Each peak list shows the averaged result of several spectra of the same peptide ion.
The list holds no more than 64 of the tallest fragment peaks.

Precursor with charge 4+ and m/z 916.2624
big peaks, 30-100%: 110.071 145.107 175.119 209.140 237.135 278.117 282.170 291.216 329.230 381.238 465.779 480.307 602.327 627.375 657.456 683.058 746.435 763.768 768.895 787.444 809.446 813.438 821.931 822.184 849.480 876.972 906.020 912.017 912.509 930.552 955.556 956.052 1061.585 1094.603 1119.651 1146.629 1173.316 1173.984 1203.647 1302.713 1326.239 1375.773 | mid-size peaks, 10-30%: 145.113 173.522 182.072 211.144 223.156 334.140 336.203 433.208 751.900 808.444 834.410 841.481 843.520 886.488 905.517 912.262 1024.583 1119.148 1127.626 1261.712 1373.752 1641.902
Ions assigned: y1 +R (175.119); y4 +PLK(+144.10) (657.456); y4 2+ (329.230); y6 +GE (843.520); y7 +S (930.552); y7 2+ (465.779); y9 +TD (1146.629); y10 +G (1203.647); y10 2+ (602.327); y11 +V (1302.713); y12 +A (1373.752); y13 2+ +E (751.900); y14 2+ +I (808.444); y15 2+ +H (876.972); y18 2+ +K(+144.10)LV (1119.148); y18 3+ (746.435); y21 2+ +GLD (1261.712); y21 3+ (841.481); y22 2+ +E (1326.239); y23 2+ +V (1375.773); y27 3+ (1061.585); y28 3+ +V (1094.603); y29 3+ +V (1127.626); b1 +(+144.10)-H (282.170); b2 +V (381.238); b3 +V (480.307); b4 +F (627.375); b6 +GE (813.438); b7 +V (912.509); b13 2+ (849.480); b14 2+ +L (906.020); b15 2+ +V (955.556); b16 3+ +H (683.058); b18 3+ +IE (763.768); b19 3+ +A (787.444); prec-NH3 4+ (912.017); internal-VH-CO (209.140); internal-PL (211.144); internal-VH (237.135); internal-FGE (334.140); internal-VFGE (433.208); immonium H (110.071); tag ion (145.107); prec-NH3 4+ 13C (912.262); b15 2+ 13C (956.052); y18 2+ 13C (1119.651)
Possible sequences:
- (+144.10)-HVVFGEVVEGLDK(+144.10)LVHIEAVGTDSGEPLK(+144.10)R | 99%
PTMs: an iTRAQ 4-plex tag on the N-terminus, an iTRAQ 4-plex tag on K13 and an iTRAQ 4-plex tag on K29

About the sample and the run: Material from Plasmodium falciparum was analysed. Acquired with HCD fragmentation.